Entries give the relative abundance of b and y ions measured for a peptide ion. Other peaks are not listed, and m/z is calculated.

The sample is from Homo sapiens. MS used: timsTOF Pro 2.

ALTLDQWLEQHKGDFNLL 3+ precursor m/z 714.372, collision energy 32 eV
{1005.5076, 999} (b17^2);
{657.3461, 758} (y11^2);
{978.9943, 695} (y16^2);
{750.3857, 594} (y12^2);
{948.9656, 560} (b16^2);
{399.2602, 531} (b4);
{871.9285, 512} (y14^2);
{928.4705, 512} (y15^2);
{943.4996, 492} (y8);
{732.3857, 483} (b12^2);
{514.2872, 478} (b5);
{941.5091, 459} (b8);
{678.3457, 415} (y6);
{814.4150, 410} (y13^2);
{1198.6102, 323} (b10);
{1035.5364, 314} (y17^2);
{1499.7642, 314} (y12);
{668.3383, 304} (b11^2);
{828.4250, 241} (b7);
{1313.6848, 193} (y11);
{1071.5582, 154} (y9)

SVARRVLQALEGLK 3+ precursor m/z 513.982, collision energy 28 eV
{640.8753, 999} (b12^2);
{697.4174, 803} (b13^2);
{612.3646, 388} (b11^2);
{491.3012, 240} (b9^2);
{547.8433, 206} (b10^2);
{317.2183, 130} (y3);
{455.7827, 127} (b8^2);
{559.3450, 90} (y5);
{446.2609, 78} (y4);
{285.6772, 78} (b5^2);
{563.8508, 76} (y10^2);
{630.3821, 70} (y6);
{335.2114, 66} (b6^2);
{758.4407, 60} (y7);
{570.3470, 57} (b5);
{871.5247, 53} (y8);
{391.7534, 52} (b7^2);
{260.1969, 40} (y2);
{669.4155, 38} (b6);
{414.2459, 34} (b4);
{1094.6793, 33} (b10);
{782.4995, 31} (b7);
{1280.7433, 30} (b12);
{677.4199, 29} (y12^2);
{970.5931, 29} (y9);
{981.5952, 23} (b9);
{910.5581, 23} (b8);
{641.9013, 16} (y11^2)

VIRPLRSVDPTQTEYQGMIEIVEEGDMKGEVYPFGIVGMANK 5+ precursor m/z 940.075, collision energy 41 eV
{1036.5333, 999} (b18^2);
{517.2786, 873} (y10^2);
{461.3033, 765} (b8^2);
{1135.5452, 600} (y21^2);
{619.3232, 507} (y6);
{1033.5499, 492} (y10);
{518.8167, 467} (b9^2);
{648.3445, 449} (y12^2);
{1157.5967, 413} (b20^2);
{956.9684, 402} (y18^2);
{1263.6729, 399} (b22^2);
{681.8962, 388} (b12^2);
{411.7690, 359} (b7^2);
{1021.4897, 359} (y19^2);
{1256.6085, 359} (y23^2);
{1214.1387, 338} (b21^2);
{332.1928, 327} (y3);
{878.4730, 327} (b15^2);
{617.8669, 320} (b11^2);
{1313.1506, 320} (y24^2);
{789.4287, 316} (y8);
{1093.0753, 309} (b19^2);
{1478.7396, 309} (b26^2);
{598.8102, 305} (y11^2);
{732.4073, 305} (y7);
{942.5023, 305} (b16^2);
{520.2548, 295} (y5);
{805.4240, 295} (y15^2);
{1086.0110, 291} (y20^2);
{796.9414, 251} (b14^2);
{1196.6133, 234} (y11);
{936.4971, 205} (y9);
{971.0131, 198} (b17^2);
{1481.7457, 194} (y14);
{1544.2599, 183} (b27^2);
{732.4201, 172} (b13^2);
{1192.0873, 169} (y22^2);
{1295.6816, 119} (y12);
{1036.6262, 108} (b9)

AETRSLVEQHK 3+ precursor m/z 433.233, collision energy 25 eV
{541.2729, 999} (y4);
{545.2678, 843} (b5);
{549.3067, 774} (y9^2);
{640.3413, 631} (y5);
{613.8280, 575} (y10^2);
{886.4629, 537} (b8);
{757.4203, 475} (b7);
{658.3519, 368} (b6);
{284.1717, 337} (y2);
{498.7829, 219} (y8^2);
{458.2358, 169} (b4);
{201.0870, 56} (b2)

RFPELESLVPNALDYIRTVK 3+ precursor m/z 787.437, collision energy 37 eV
{645.3643, 999} (y11^2);
{430.2191, 506} (b7^2);
{980.5411, 448} (y17^2);
{486.7611, 424} (b8^2);
{503.3300, 348} (y4);
{536.2953, 348} (b9^2);
{304.1768, 331} (b2);
{694.8984, 296} (y12^2);
{859.4308, 289} (b7);
{772.3988, 286} (b6);
{386.7030, 282} (b6^2);
{1007.5884, 282} (y8);
{1071.5834, 276} (b9);
{530.2722, 269} (b4);
{1289.7212, 269} (y11);
{616.4141, 262} (y5);
{751.4405, 245} (y13^2);
{972.5149, 241} (b8);
{643.3562, 238} (b5);
{539.8164, 234} (y9^2);
{1078.6255, 196} (y9);
{779.4774, 186} (y6);
{1581.8271, 165} (b14);
{894.5043, 155} (y7);
{677.3617, 145} (b12^2);
{859.4778, 62} (y15^2)

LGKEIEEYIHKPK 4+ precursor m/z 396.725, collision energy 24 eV
{643.3430, 999} (y10^2);
{509.3195, 956} (y4);
{372.2605, 827} (y3);
{428.2504, 740} (b4);
{622.4035, 706} (y5);
{1043.5520, 637} (y8);
{785.4669, 577} (y6);
{914.5094, 560} (y7)

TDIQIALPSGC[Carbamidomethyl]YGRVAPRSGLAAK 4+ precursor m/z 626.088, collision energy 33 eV
{873.9570, 999} (y17^2);
{458.2245, 989} (b4);
{825.4307, 750} (y16^2);
{1022.5596, 674} (y20^2);
{673.3886, 621} (y13^2);
{546.3246, 569} (y6);
{330.1660, 469} (b3);
{1086.5890, 421} (y21^2);
{966.0176, 397} (y19^2);
{642.3457, 392} (b6);
{1182.7065, 368} (y12);
{799.4785, 349} (y8);
{571.3086, 277} (b5);
{1319.6300, 186} (b12);
{755.4298, 167} (b7)

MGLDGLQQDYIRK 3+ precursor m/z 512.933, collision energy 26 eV
{703.3754, 999} (y12^2);
{618.3226, 408} (y10^2);
{695.8428, 402} (b12^2);
{674.8646, 322} (y11^2);
{1235.6378, 272} (y10);
{694.3882, 269} (y5);
{560.8091, 260} (y9^2);
{950.5054, 245} (y7);
{1120.6110, 234} (y9);
{822.4468, 210} (y6);
{579.3613, 171} (y4);
{587.2858, 163} (b6)

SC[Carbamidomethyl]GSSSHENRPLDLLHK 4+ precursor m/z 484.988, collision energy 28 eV
{773.4102, 999} (y13^2);
{686.3782, 764} (y11^2);
{284.1717, 744} (y2);
{714.3021, 692} (b13^2);
{729.8942, 643} (y12^2);
{553.3275, 629} (y9^2);
{845.4370, 552} (y15^2);
{617.8488, 514} (y10^2);
{305.0914, 461} (b3);
{816.9263, 432} (y14^2);
{510.3398, 384} (y4);
{738.4509, 312} (y6);
{625.3668, 283} (y5);
{946.3319, 240} (b9);
{770.8441, 43} (b14^2)